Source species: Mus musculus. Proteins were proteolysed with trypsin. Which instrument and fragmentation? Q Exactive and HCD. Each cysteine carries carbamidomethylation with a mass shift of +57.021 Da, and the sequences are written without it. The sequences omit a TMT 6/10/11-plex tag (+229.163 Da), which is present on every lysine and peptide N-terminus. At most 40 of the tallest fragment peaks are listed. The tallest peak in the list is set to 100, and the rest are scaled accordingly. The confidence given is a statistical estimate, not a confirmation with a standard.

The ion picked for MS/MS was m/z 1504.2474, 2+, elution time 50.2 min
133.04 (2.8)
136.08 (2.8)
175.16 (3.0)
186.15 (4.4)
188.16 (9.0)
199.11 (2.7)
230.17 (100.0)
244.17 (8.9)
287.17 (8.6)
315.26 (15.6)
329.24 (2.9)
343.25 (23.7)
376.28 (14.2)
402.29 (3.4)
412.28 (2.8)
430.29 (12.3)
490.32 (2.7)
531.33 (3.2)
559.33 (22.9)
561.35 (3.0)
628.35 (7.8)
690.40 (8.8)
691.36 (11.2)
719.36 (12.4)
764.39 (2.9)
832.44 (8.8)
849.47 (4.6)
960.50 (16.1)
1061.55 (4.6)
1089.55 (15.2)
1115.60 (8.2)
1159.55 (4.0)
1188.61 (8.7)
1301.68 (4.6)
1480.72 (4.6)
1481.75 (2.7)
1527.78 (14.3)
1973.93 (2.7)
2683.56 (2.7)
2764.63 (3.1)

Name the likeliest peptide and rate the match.
  LSECLQEVYEPEWPGRDEANK 99%

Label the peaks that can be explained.
376.28 → y1
490.32 → y2
561.35 → y3
690.40 → y4
1115.60 → y8
1301.68 → y9
1527.78 → y11
764.39 → y11²⁺
343.25 → b1
430.29 → b2
559.33 → b3
719.36 → b4
832.44 → b5
960.50 → b6
1089.55 → b7
1188.61 → b8
1480.72 → b10
1159.55 → b17²⁺
412.28 → b2-H2O
315.26 → a1
402.29 → a2
531.33 → a3
691.36 → a4
1061.55 → a7
133.04 → Imm-C(cam)
136.08 → Imm-Y
230.17 → intact tag

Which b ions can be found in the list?
b1, b2, b3, b4, b5, b6, b7, b8, b10 and b17.

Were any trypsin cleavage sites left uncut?
1, namely after R16.